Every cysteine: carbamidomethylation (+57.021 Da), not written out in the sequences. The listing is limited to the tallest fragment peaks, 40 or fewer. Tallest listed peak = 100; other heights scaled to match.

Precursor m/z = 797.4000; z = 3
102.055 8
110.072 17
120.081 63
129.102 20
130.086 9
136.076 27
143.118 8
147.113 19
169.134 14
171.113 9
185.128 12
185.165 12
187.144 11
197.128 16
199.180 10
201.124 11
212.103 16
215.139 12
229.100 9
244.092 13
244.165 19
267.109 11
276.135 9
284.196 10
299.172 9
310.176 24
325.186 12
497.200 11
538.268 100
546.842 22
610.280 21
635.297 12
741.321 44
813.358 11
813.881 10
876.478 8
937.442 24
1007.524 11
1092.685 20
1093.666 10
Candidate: HETEIMPVFQGLNELIPMYK as its M+1 isotope, 0.70; or HETEIMPVFQ(+0.98)GLNELIPMYK, 0.15; or something else, 0.15
Protein: Endoplasmic reticulum aminopeptidase 1 (ERAP1, Q9NZ08)
Residues: 666-685
Organism: Homo sapiens
Neutral mass: 2389.178 Da (M+1 peak)
Annotation (first sequence):
- y4, 538.268
- F immonium, 120.081
- b6, 741.321
- Y immonium, 136.076
- b8, 937.442
- y2, 310.176
- b5, 610.280
- y1-H2O, 129.102
- y1, 147.113
- H immonium, 110.072
- int PV, 197.128
- int PV-CO, 169.134
- int NE, 244.092
- b11++, 635.297
- y8, 1007.524
- b4, 497.200
- b2, 267.109
- int QGL, 299.172
- y1-NH3, 130.086
- int GL, 171.113
- int MP, 229.100
- int FQ, 276.135
- E immonium, 102.055
- int GL-CO, 143.118

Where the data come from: This sample is of Homo sapiens origin. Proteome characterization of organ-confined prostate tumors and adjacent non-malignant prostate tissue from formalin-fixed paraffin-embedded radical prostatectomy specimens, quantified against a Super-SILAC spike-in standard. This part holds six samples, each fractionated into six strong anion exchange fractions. Conditions of this sample: material: prostate tissue, FFPE radical prostatectomy; method: Super-SILAC spike-in standard, Q Exactive; extract: whole cell protein extract, FASP digest, SAX fractionation. Enzymatic digestion was performed using trypsin. The fragments were produced by HCD.